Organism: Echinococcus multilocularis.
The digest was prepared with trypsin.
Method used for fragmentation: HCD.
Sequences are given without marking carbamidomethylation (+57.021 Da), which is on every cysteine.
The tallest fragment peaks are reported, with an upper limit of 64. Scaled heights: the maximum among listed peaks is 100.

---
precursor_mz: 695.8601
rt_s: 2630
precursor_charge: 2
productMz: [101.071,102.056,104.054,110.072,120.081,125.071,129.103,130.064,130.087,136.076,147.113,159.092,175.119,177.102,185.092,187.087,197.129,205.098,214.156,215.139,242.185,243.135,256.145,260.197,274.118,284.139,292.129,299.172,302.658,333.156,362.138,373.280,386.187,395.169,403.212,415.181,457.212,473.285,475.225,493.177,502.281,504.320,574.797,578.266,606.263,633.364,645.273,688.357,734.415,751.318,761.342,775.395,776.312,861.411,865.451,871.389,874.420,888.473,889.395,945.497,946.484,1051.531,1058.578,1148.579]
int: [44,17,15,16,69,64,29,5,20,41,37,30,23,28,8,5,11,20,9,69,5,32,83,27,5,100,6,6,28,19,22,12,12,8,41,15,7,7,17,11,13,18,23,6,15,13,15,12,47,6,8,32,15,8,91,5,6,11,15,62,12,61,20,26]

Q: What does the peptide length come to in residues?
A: Residue count: 11.

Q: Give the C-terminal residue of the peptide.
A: That is lysine (K).

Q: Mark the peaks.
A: 147.113 y1; 260.197 y2; 373.280 y3; 504.320 y4; 633.364 y5; 734.415 y6; 865.451 y7; 1051.531 y8; 1148.579 y9; 574.797 y9 2+; 243.135 b2; 129.103 y1-H2O; 130.087 y1-NH3; 242.185 y2-H2O; 215.139 a2; 362.138 int(MTE); 415.181 int(PWM); 475.225 int(TEML); 493.177 int(MTEM); 645.273 int(PWMTE); 776.312 int(PWMTEM); 102.056 E immonium; 104.054 M immonium; 159.092 W immonium

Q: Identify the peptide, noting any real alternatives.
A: LEPWMTEMLLK
Reliability: high, 99%

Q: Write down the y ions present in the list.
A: y1, y2, y3, y4, y5, y6, y7, y8 and y9.

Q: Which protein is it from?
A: N ethylmaleimide sensitive factor attachment (EmuJ_000906800, A0A068YA79), residues 269 to 279.

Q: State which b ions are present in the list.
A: b2.

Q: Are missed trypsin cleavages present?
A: Zero.